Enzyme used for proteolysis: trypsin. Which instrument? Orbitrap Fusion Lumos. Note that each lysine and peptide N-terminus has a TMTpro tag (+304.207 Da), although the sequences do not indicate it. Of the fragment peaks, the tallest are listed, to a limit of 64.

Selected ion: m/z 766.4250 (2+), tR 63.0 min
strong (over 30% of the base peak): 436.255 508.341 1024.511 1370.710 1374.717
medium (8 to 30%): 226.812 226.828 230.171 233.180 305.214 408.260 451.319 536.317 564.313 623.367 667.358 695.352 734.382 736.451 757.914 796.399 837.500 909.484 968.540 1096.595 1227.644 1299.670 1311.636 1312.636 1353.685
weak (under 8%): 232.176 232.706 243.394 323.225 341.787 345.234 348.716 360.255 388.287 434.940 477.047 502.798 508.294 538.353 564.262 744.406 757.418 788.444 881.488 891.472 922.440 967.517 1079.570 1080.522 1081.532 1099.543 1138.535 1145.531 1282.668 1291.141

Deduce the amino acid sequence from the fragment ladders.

The neutral mass is 1530.835 Da for the 2+ precursor at m/z 766.4250.

y series from the C-terminal end, starting value H2O + H+ (19.018):
y1 451.319: +432.301 = K(+304.21)
y2 508.341: +57.022 = G
y3 623.367: +115.026 = D
y4 736.451: +113.084 = L/I
y5 837.500: +101.049 = T
y6 968.540: +131.040 = M
y7 1096.595: +128.055 = Q
What is left from the last y ion to MH+: 435.25 = M with the terminal +304.21

With a proton (1.007) as the starting point, the b ladder from the N-terminus reads:
b1 436.255: +435.248 = M with the terminal +304.21
b2 564.313: +128.058 = Q
b3 695.352: +131.039 = M
b4 796.399: +101.047 = T
b5 909.484: +113.085 = L/I
b6 1024.511: +115.027 = D
b7 1081.532: +57.021 = G
Delta mass, final b ion to full peptide (MH+ minus water): 432.30 = K(+304.21)

The peptide matched here is MQMTLDGK; its mass is calculated as 1530.840 Da. These steps cannot tell L from I.

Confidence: firm
Peak identities:
y1: 451.319
y2: 508.341
y3: 623.367
y4: 736.451
y5: 837.500
y6: 968.540
y7: 1096.595
b1: 436.255
b2: 564.313
b3: 695.352
b4: 796.399
b5: 909.484
b6: 1024.511
b7: 1081.532
y7-NH3: 1079.570
b5-H2O: 891.472
a1: 408.260
a2: 536.317
a3: 667.358
a5: 881.488
prec-H2O++: 757.418
prec-NH3++: 757.914
cleaved tag: 305.214